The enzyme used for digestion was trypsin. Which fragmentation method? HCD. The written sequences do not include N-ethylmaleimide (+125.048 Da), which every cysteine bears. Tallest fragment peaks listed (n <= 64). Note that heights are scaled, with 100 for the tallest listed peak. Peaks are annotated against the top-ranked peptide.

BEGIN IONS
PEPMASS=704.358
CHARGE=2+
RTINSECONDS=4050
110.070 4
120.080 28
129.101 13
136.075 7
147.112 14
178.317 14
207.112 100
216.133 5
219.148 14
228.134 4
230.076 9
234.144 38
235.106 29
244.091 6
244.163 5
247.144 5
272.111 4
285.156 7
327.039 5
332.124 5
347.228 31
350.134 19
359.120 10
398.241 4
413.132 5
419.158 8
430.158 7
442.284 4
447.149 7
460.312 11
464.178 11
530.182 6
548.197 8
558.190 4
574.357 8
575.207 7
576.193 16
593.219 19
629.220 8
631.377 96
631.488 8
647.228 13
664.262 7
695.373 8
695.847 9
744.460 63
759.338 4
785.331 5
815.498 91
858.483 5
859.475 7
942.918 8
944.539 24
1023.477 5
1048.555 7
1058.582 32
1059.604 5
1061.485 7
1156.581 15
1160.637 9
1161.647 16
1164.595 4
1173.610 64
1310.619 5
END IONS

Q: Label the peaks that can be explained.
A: a2 207.112, y6 631.377, y8 815.498, y11 1173.610, y7 744.460, y2 234.144, y10 1058.582, y3 347.228, b2 235.106, Imm-F 120.080, y9 944.539, b5 593.219, b3 350.134, b5-NH3 576.193, y1 147.112, y1-H2O 129.101, b6-NH3 647.228, y4 460.312, b4 464.178, int(DNE) 359.120, int(DN) 230.076, precursor-NH3^2 695.847, y5 574.357, int(DNEA) 430.158, b4-NH3 447.149, b5-H2O 575.207, b6 664.262, b10 1061.485, int(LGN) 285.156, int(NE) 244.091, y2-H2O 216.133, b3-H2O 332.124, int(NI) 228.134, int(LGNI) 398.241

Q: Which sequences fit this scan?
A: SFDNEALGNILSK
How sure: 99%

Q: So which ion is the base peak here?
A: The ion a2 accounts for m/z 207.112: the first 2 residues (SF), charge 1+, minus CO.